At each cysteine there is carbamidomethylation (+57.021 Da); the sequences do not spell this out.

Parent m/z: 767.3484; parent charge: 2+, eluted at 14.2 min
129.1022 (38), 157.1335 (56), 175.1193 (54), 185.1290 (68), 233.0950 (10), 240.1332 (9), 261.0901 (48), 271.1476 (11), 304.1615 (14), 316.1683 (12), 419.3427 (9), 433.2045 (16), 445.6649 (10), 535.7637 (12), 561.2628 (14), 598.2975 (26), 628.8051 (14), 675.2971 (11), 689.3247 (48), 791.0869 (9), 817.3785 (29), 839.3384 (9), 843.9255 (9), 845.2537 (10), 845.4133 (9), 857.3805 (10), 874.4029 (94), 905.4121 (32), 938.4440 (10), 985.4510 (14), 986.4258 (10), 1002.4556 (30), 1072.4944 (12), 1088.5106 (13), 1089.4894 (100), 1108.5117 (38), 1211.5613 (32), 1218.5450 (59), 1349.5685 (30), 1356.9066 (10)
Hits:
1. ALMESQGQQQEER (99%)
Modifications: none
Monoisotopic mass: 1532.6889 Da
Explained intensity: 67%
Peak annotations:
| m/z | ion |
|---|---|
| 157.1335 | a2 |
| 175.1193 | y1 |
| 185.1290 | b2 |
| 233.0950 | internal-ME-CO |
| 261.0901 | internal-ME |
| 304.1615 | y2 |
| 316.1683 | b3 |
| 433.2045 | y3 |
| 561.2628 | y4 |
| 675.2971 | y11(2+) |
| 689.3247 | y5 |
| 817.3785 | y6 |
| 857.3805 | y7-NH3 |
| 874.4029 | y7 |
| 1002.4556 | y8 |
| 1089.4894 | y9 |
| 1218.5450 | y10 |
| 1349.5685 | y11 |

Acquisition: The material is from Homo sapiens. The sample: run type: fraction series; strain: Hep3B; material: cells; health: hepatocellular carcinoma; method: Q Exactive, data-dependent LC-MS/MS; fraction: fraction 15. Fragmentation type: HCD.